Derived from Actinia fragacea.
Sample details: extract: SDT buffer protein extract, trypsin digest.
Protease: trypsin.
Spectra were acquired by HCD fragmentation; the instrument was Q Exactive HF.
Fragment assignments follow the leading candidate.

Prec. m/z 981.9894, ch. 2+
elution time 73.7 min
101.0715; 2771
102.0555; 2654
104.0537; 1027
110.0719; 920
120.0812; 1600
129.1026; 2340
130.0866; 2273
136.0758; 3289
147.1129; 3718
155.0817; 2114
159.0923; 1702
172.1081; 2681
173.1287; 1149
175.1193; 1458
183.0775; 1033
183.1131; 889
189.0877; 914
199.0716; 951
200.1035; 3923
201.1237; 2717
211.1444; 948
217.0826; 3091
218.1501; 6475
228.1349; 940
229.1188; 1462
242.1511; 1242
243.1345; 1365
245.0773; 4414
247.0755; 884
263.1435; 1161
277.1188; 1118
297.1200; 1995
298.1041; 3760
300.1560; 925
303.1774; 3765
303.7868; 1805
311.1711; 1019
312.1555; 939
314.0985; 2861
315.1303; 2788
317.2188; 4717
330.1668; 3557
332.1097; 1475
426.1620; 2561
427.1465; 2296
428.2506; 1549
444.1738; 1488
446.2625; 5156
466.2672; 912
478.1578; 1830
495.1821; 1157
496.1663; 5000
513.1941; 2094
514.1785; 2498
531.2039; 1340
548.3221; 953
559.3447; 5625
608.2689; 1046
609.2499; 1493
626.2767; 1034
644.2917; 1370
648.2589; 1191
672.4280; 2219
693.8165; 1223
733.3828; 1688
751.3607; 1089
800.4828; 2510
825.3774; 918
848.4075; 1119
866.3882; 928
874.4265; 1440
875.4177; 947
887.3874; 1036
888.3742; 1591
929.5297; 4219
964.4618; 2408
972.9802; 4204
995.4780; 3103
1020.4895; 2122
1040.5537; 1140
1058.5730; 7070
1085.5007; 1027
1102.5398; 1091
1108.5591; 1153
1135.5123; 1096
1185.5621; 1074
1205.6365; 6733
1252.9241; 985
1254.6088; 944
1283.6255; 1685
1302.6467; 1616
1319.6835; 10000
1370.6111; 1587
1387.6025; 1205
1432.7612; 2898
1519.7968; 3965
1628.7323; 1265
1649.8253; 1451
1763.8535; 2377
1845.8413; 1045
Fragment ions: 147.1129 y1 +K, 218.1501 y2 +A, 317.2188 y3 +V, 446.2625 y4 +E, 559.3447 y5 +L, 672.4280 y6 +I, 800.4828 y7 +Q, 929.5297 y8 +E, 1058.5730 y9 +E, 1205.6365 y10 +F, 1319.6835 y11 +N, 1432.7612 y12 +L, 1519.7968 y13 +S, 1763.8535 y15 +DE, 200.1035 b2 +QA, 315.1303 b3 +D, 444.1738 b4 +E, 531.2039 b5 +S, 644.2917 b6 +L, 129.1026 y1-H2O, 130.0866 y1-NH3, 201.1237 y2-NH3, 428.2506 y4-H2O, 1040.5537 y9-H2O, 1302.6467 y11-NH3, 183.0775 b2-NH3, 297.1200 b3-H2O, 298.1041 b3-NH3, 426.1620 b4-H2O, 427.1465 b4-NH3, 513.1941 b5-H2O, 514.1785 b5-NH3, 626.2767 b6-H2O, 887.3874 b8-H2O, 888.3742 b8-NH3, 1387.6025 b12-NH3, 1628.7323 b14-H2O, 101.0715 a1, 172.1081 a2, 972.9802 precursor-H2O^2+, 189.0877 internal-ES-CO, 199.0716 internal-ES-H2O, 217.0826 internal-ES, 228.1349 internal-LN, 229.1188 internal-EV, 242.1511 internal-QI, 243.1345 internal-LE, 245.0773 internal-DE, 277.1188 internal-FE, 300.1560 internal-EVA, 312.1555 internal-ESL-H2O, 314.0985 internal-DES-H2O, 330.1668 internal-ESL, 332.1097 internal-DES, 102.0555 imm(E), 120.0812 imm(F)
Proposed peptide: QADESLNFEEQILEVAK
How sure: 99%
Modified residues: none
Calculated mass: 1961.9582 Da
Precursor mass error: +3.1 ppm
Bonds covered: 15 of 16
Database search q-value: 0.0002
From protein: Talin-2-like (LOC116304195, A0A6P8IU60)
Location: 2361-2377
Order not fixed by the main ion series: Q1-A2